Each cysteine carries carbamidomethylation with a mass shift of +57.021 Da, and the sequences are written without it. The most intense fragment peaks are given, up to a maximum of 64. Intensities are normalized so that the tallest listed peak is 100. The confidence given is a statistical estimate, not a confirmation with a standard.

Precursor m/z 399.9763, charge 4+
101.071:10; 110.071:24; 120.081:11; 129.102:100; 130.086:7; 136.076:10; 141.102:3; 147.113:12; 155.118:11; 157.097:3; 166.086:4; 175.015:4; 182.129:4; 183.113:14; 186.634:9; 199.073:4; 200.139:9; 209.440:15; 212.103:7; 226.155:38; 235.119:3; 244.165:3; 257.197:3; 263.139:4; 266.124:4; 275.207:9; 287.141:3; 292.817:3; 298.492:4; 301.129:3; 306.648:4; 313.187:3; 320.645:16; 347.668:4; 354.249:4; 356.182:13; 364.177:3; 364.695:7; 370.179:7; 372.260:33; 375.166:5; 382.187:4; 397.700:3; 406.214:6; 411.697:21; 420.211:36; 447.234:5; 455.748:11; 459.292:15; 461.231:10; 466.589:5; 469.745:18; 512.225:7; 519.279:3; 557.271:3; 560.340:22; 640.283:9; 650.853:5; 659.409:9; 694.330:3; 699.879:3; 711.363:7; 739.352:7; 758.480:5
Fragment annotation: 129.102 (y1-H2O) | 226.155 (int PK) | 420.211 (b7²⁺) | 372.260 (y3) | 110.071 (immonium H) | 560.340 (y5) | 411.697 (b7-NH3²⁺) | 469.745 (b8²⁺) | 459.292 (y4) | 183.113 (b2-NH3) | 356.182 (b6²⁺) | 147.113 (y1) | 101.071 (immonium Q) | 136.076 (immonium Y) | 461.231 (b8-NH3²⁺) | 275.207 (y2) | 640.283 (int PNYHQ) | 659.409 (y6) | 200.139 (b2) | 186.634 (y3²⁺) | 130.086 (y1-NH3) | 711.363 (b6) | 212.103 (int PN) | 739.352 (int PNYHQV) | 512.225 (int PNYH) | 466.589 (y12³⁺) | 758.480 (y7) | 650.853 (y11²⁺) | 375.166 (int PNY) | 182.129 (b2-H2O) | 266.124 (int HQ) | 347.668 (b6-NH3²⁺) | 354.249 (y3-H2O) | 313.187 (int SPK) | 694.330 (b6-NH3) | 519.279 (b9²⁺) | 557.271 (b5-NH3) | 257.197 (y2-H2O) | 301.129 (int YH)
Putative IDs: {"KAPNYHQVVTSPKK": "almost certain"}
Mods: none
Formula: C72H117N21O20
Monoisotopic mass: 1595.8784 Da
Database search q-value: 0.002
Observed mass: 1595.876 Da

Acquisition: Sampled organism(s): Macrostomum lignano. Experimental condition: strain: DV1; material: adhesive footprints. Digestion enzyme: chymotrypsin. The measurements used Q Exactive as the mass spectrometer and HCD for fragmentation.